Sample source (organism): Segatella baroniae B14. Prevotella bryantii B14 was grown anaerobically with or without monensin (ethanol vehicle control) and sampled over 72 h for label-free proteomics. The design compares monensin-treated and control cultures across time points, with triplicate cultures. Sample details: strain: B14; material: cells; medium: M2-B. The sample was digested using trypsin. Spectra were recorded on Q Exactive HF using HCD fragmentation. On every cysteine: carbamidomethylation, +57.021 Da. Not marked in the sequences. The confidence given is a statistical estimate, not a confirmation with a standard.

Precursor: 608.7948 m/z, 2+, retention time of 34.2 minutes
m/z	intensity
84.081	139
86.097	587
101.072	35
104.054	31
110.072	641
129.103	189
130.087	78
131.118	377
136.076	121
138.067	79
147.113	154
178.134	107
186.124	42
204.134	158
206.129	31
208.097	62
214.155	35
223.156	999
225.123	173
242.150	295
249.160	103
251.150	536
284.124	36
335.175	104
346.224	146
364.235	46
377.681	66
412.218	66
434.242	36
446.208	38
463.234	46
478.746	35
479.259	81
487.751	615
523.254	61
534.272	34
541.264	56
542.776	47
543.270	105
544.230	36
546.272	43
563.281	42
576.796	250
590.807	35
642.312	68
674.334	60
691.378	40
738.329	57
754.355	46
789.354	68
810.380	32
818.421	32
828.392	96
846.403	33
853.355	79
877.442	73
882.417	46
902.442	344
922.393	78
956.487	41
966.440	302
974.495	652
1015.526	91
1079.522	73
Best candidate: HILDQM[+15.9949]QMGK - 99%
Mods: oxidation on M6; Explained intensity: 60%; Backbone bonds with an ion: 8 of 9; Precursor neutral mass: 1215.575 Da
Marked peaks: 223.156 [a2], 110.072 [imm(H)], 86.097 [imm(L/I)], 251.150 [b2], 902.442 [y8-CH4SO], 966.440 [y8], 576.796 [precursor-CH4SO(2+)], 129.103 [y1-H2O], 204.134 [y2], 147.113 [y1], 346.224 [b3-H2O], 84.081 [imm(K-NH3)], 335.175 [y3], 1015.526 [y9-CH4SO], 479.259 [b4], 853.355 [y7], 130.087 [y1-NH3], 1079.522 [y9], 789.354 [y7-CH4SO], 377.681 [b6(2+)], 674.334 [y6-CH4SO], 738.329 [y6], 754.355 [b6], 364.235 [b3], 463.234 [y4], 882.417 [b7], 546.272 [y5-CH4SO], 186.124 [y2-H2O], 446.208 [y4-NH3], 101.072 [imm(Q)], 818.421 [b7-CH4SO], 104.054 [imm(M)]
Likely also present: LQPGEKETWK [z=2] - 242.150 [b2], 434.242 [y3], 563.281 [y4], 691.378 [y5], 877.442 [y7], 974.495 [y8]